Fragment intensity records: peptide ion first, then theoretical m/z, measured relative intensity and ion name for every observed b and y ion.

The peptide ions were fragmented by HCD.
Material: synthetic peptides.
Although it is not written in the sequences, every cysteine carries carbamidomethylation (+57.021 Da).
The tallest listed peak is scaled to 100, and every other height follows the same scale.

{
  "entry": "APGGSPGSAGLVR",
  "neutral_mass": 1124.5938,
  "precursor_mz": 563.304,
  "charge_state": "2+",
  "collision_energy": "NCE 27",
  "mz": [527.786, 756.436, 957.511, 370.172, 169.097, 843.468, 378.722, 900.490, 283.140, 659.383, 226.119, 175.119, 444.293, 515.330, 602.362, 422.238, 1054.564, 951.489, 852.421, 274.187, 611.278, 524.246, 387.271, 682.315],
  "h": [100, 65, 31, 22, 10, 9, 9, 7, 6, 5, 4, 3, 2, 2, 2, 2, 1, 1, 1, 1, 1, 1, 1, 1],
  "ion": ["y12++", "y8", "y11", "b5", "b2", "y9", "y8++", "y10", "b4", "y7", "b3", "y1", "y4", "y5", "y6", "y9++", "y12", "b12", "b11", "y2", "b8", "b7", "y3", "b9"]
}

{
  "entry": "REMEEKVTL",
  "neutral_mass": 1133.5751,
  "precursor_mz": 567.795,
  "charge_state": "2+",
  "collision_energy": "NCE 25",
  "mz": [451.724, 502.247, 902.440, 233.150, 803.372, 675.277, 546.234, 332.218, 402.189, 589.356, 460.313, 132.102],
  "h": [100, 96, 64, 61, 55, 27, 13, 10, 10, 5, 3, 2],
  "ion": ["b7++", "b8++", "b7", "y2", "b6", "b5", "b4", "y3", "b6++", "y5", "y4", "y1"]
}

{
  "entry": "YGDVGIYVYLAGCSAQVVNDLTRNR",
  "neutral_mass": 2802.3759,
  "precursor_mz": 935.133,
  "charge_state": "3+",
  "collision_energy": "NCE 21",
  "mz": [1100.052, 1185.105, 968.987, 1018.521, 605.293, 887.455, 795.394, 830.913, 1156.594, 336.119, 435.187, 768.356, 867.425, 888.465, 492.209, 607.834, 175.119],
  "h": [100, 57, 40, 38, 32, 28, 27, 20, 18, 15, 12, 11, 10, 8, 7, 6, 5],
  "ion": ["y19++", "y21++", "y17++", "y18++", "b6", "y16++", "y14++", "y15++", "y20++", "b3", "b4", "b7", "b8", "y7", "b5", "y10++", "y1"]
}

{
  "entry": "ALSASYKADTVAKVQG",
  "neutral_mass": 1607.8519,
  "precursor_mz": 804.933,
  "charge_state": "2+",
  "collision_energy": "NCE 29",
  "mz": [703.388, 1178.605, 767.417, 1107.568, 431.261, 502.298, 712.873, 272.160, 204.098, 303.166, 185.128, 1306.700, 888.479, 1008.500, 907.452, 792.425],
  "h": [100, 48, 33, 26, 26, 24, 24, 22, 22, 20, 19, 17, 16, 15, 14, 14],
  "ion": ["b14++", "b12", "b15++", "b11", "y4", "y5", "y14++", "b3", "y2", "y3", "b2", "b13", "y9", "b10", "b9", "b8"]
}

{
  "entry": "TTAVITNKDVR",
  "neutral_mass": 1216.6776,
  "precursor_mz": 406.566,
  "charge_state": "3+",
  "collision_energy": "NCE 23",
  "mz": [508.298, 274.187, 558.822, 472.780, 203.103, 423.246, 732.400, 845.484, 389.214, 366.704, 373.208, 631.352, 517.309, 486.292, 316.180],
  "h": [100, 30, 29, 17, 17, 15, 8, 6, 6, 3, 3, 2, 2, 1, 1],
  "ion": ["y9++", "y2", "y10++", "y8++", "b2", "y7++", "y6", "y7", "y3", "y6++", "b4", "y5", "y4", "b5", "y5++"]
}

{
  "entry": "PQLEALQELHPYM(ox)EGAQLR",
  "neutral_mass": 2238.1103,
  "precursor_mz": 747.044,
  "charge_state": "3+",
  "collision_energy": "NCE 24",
  "mz": [226.119, 1007.507, 950.965, 1080.514, 886.443, 339.203, 580.309, 540.761, 794.383, 850.925, 468.245, 609.290, 665.832, 1071.536, 539.282, 730.354, 909.468, 1022.552, 1159.611, 652.366, 1217.573, 175.119, 544.320, 820.398, 673.363, 780.425, 983.461, 710.367],
  "h": [100, 98, 45, 32, 31, 28, 26, 24, 20, 20, 17, 13, 12, 11, 11, 10, 7, 6, 6, 6, 5, 5, 4, 4, 3, 3, 2, 2],
  "ion": ["b2", "y17++", "y16++", "y9", "y15++", "b3", "b10++", "y9++", "y13++", "y14++", "b4", "y10++", "y11++", "y18++", "b5", "y12++", "b8", "b9", "b10", "b6", "y10", "y1", "y5", "y7", "y6", "b7", "y8", "b12++"]
}

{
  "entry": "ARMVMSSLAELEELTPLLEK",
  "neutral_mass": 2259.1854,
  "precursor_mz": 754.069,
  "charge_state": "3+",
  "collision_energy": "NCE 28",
  "mz": [599.376, 700.424, 1076.523, 942.551, 1071.593, 813.508, 876.443, 947.480, 538.765, 763.359, 474.244, 1017.031, 1184.677, 389.239, 595.307, 1189.607, 147.113, 276.155, 659.828, 724.350, 589.295, 438.725, 831.415, 1447.692, 458.254, 1313.720, 1318.649, 676.327],
  "h": [100, 90, 88, 60, 59, 50, 49, 43, 30, 22, 22, 19, 19, 19, 17, 17, 15, 15, 14, 13, 12, 10, 10, 9, 9, 9, 7, 7],
  "ion": ["y5", "y6", "b10", "y8", "y9", "y7", "b8", "b9", "b10++", "b7", "b9++", "y18++", "y10", "y3", "b11++", "b11", "y1", "y2", "b12++", "b13++", "b5", "b8++", "b15++", "b13", "b4", "y11", "b12", "b6"]
}

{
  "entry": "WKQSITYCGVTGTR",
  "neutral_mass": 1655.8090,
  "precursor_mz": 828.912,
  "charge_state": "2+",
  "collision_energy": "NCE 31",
  "mz": [1342.642, 1014.467, 1214.583, 315.182, 443.240, 913.420, 1127.551, 735.872, 750.356, 590.326, 434.236, 1324.635, 662.821, 175.119, 643.356, 530.272, 333.188, 744.404, 276.167, 1482.705, 907.467],
  "h": [100, 90, 75, 45, 36, 36, 32, 26, 24, 18, 11, 10, 10, 9, 9, 8, 6, 4, 3, 3, 2],
  "ion": ["y12", "y9", "y11", "b2", "b3", "y8", "y10", "y13++", "y7", "y6", "y4", "b11", "b11++", "y1", "b5", "b4", "y3", "b6", "y2", "b13", "b7"]
}